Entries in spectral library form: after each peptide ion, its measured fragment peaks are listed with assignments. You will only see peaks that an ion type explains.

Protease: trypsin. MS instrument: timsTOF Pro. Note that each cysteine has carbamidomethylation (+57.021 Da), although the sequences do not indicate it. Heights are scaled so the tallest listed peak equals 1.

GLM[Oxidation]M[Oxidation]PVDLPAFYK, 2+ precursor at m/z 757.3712
465.183; 0.36 "b(4)"
562.232; 0.16 "b(5)"
597.300; 0.14 "b(6)-64"
625.332; 0.40 "y(5)"
633.306; 0.12 "a(6)"
661.303; 0.10 "b(6)"
738.420; 0.31 "y(6)"
748.863; 0.28 "prec-17(2+)"
853.430; 0.24 "y(7)"
861.412; 0.09 "a(8)"
889.421; 0.27 "b(8)"
952.511; 0.15 "y(8)"
1049.561; 1.00 "y(9)"
1132.599; 0.18 "y(10)-64"
1196.594; 0.37 "y(10)"
1197.592; 0.53 "y(10) 13C"
1204.558; 0.11 "b(11)"
1343.632; 0.94 "y(11)"
Assignment confidence: firm, 99%